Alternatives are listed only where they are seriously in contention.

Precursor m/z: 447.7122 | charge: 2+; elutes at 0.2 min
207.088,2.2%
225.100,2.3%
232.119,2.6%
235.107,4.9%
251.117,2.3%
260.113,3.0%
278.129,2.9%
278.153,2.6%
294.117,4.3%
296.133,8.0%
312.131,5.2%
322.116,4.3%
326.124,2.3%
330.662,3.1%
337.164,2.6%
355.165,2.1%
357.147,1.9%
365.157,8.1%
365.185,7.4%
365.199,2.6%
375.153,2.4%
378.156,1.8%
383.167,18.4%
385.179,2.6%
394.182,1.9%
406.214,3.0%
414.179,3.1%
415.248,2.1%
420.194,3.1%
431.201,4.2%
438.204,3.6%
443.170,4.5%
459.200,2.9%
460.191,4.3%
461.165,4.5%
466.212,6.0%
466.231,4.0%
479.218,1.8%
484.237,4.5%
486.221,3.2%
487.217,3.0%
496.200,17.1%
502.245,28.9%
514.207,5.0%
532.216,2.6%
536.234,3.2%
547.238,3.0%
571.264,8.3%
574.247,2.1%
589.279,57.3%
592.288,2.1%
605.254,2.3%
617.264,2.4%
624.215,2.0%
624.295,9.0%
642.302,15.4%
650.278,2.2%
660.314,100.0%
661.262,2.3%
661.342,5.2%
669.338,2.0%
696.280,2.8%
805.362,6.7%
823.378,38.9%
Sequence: AYASHSMK
Confidence: near certain, 99%
Modifications: none
Theoretical neutral mass: 893.4065 Da
Mass error: +3.7 ppm
Backbone bonds with an ion: 6 of 7
Neutral mass: 893.410 Da
Residues the ladder does not order: M7-K8
Marked peaks:
- 207.09: int(SH-H2O)
- 225.10: int(SH)
- 235.11: b2
- 278.15: y2
- 296.13: int(ASH)
- 312.13: int(SHS)
- 330.66: y6^2
- 365.19: y3
- 383.17: int(ASHS)
- 443.17: int(SHSM)
- 459.20: int(YASH)
- 484.24: y4-H2O
- 502.25: y4
- 571.26: y5-H2O
- 589.28: y5
- 617.26: b6
- 642.30: y6-H2O
- 660.31: y6
- 805.36: y7-H2O
- 823.38: y7

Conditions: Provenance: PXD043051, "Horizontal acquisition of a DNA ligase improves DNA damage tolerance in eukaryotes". Sample: Adineta vaga. Sample conditions: material: whole animal soluble protein extract. enzyme=trypsin. The peptides were measured on timsTOF Pro.